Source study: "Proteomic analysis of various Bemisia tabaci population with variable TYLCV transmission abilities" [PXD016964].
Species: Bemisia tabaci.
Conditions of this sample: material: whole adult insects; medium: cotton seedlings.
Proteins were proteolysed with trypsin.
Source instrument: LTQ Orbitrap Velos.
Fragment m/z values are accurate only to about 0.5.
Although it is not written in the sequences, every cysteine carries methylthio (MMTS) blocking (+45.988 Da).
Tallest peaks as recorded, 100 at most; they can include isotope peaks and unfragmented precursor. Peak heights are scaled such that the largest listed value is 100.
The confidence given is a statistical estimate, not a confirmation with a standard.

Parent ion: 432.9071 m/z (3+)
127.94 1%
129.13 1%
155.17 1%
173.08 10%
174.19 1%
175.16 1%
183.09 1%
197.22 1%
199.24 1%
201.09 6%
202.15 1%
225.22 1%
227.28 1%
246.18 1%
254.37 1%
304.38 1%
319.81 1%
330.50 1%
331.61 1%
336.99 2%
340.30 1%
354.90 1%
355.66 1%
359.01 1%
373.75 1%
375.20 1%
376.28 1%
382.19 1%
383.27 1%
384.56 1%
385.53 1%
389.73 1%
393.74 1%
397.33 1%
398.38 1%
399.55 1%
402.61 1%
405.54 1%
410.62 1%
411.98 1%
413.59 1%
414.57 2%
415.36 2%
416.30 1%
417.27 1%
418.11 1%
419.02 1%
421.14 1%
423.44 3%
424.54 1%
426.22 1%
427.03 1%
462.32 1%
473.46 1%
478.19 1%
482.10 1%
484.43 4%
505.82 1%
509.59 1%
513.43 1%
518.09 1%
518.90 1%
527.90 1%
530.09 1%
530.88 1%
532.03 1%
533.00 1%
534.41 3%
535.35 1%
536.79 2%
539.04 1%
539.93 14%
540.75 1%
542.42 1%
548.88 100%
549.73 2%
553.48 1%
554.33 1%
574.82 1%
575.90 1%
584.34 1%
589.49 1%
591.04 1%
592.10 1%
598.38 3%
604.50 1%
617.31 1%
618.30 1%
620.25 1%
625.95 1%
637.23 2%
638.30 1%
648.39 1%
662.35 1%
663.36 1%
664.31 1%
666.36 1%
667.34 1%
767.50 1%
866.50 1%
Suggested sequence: TVETVTYKVEK
Probability: 90%
Theoretical neutral mass: 1295.6973 Da; Intensity explained: 70%; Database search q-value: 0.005; Precursor neutral mass: 1295.699 Da; Residues the ladder does not order: T4-K11
Explained peaks: 173.08 a2; 201.09 b2; 484.43 y8^2; 539.93 y9-H2O^2; 548.88 y9^2; 598.38 y10^2